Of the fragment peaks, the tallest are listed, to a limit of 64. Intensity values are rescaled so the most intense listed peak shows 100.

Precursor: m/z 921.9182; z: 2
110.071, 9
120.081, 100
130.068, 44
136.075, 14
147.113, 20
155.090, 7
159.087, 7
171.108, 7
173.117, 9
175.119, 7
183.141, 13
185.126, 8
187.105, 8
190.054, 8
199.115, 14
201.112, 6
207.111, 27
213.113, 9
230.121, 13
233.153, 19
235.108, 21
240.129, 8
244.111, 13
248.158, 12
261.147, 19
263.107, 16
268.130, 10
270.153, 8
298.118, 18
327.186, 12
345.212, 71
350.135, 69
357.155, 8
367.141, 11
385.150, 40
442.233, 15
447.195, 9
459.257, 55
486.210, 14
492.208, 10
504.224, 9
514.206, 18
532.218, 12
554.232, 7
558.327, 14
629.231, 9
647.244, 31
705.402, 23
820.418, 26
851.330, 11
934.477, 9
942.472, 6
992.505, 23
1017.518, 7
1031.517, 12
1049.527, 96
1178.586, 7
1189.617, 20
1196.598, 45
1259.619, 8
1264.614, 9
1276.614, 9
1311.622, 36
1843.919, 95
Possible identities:
#1 [-17.0265]-QWSFDFGATDFVNPTK (prob. 0.99)
Modifications: cyclisation to pyroglutamate on the N-terminus | Mass error: -2.3 ppm | Backbone bonds with an ion: 13 of 15 | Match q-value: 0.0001 | Measured neutral mass: 1841.822 Da | Order not shown by the fragments: Q1-W2, A8-T9
Peak identities:
m/z 120.081: immonium F
m/z 147.113: y1
m/z 207.111: internal SF-28
m/z 235.108: internal SF
m/z 248.158: y2
m/z 298.118: b2
m/z 345.212: y3
m/z 350.135: internal SFD
m/z 357.155: a3
m/z 367.141: b3-18
m/z 385.150: b3
m/z 442.233: y4-17
m/z 459.257: y4
m/z 504.224: a4
m/z 514.206: b4-18
m/z 532.218: b4
m/z 558.327: y5
m/z 629.231: b5-18
m/z 647.244: b5
m/z 705.402: y6
m/z 820.418: y7
m/z 851.330: b7
m/z 992.505: y9
m/z 1031.517: y10-18
m/z 1049.527: y10
m/z 1178.586: y11-18
m/z 1196.598: y11
m/z 1311.622: y12

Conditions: Digested with trypsin.